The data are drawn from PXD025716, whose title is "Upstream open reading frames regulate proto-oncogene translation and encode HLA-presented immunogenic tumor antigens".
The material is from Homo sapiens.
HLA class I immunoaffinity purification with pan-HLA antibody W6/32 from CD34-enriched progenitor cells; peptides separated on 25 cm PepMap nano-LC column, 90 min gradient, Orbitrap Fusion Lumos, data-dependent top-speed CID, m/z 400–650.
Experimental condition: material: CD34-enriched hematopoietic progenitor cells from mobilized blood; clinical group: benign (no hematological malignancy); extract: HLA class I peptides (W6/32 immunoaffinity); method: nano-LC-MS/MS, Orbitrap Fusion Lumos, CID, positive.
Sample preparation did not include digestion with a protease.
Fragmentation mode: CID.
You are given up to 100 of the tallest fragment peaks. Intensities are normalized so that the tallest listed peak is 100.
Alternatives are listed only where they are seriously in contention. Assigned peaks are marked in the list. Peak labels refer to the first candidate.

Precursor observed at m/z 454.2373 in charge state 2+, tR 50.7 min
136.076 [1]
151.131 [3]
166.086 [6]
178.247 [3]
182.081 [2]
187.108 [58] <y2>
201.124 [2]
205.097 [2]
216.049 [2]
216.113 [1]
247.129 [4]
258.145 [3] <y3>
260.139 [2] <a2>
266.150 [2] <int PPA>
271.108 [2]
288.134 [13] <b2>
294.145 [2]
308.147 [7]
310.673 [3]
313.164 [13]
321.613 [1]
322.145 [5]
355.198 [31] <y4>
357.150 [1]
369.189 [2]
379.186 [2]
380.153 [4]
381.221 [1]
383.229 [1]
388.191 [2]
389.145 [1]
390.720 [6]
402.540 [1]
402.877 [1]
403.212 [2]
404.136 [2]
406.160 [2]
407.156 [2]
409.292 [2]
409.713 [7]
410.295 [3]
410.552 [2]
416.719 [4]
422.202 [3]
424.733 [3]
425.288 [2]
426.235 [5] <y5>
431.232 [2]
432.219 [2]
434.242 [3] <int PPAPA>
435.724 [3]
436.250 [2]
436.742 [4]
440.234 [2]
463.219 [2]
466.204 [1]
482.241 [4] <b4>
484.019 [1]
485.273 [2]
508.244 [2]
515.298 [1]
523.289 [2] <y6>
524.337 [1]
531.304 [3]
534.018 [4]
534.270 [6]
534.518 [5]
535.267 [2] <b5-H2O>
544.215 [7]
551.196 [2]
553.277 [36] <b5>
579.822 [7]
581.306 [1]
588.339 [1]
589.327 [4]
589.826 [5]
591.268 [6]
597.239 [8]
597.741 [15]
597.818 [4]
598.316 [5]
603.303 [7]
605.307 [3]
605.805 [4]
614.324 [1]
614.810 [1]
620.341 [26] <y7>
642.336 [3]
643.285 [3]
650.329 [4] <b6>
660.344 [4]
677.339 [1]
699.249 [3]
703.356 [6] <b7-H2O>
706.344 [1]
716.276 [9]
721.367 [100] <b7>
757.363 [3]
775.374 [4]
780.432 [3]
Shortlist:
#1 WTPPAPAPA - 99%
Elemental formula: C44H62N10O11; Precursor error: +0.1 ppm; Bonds covered: 6 of 8; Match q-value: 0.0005; Neutral mass: 906.460 Da; Order not shown by the fragments: W1-T2, P8-A9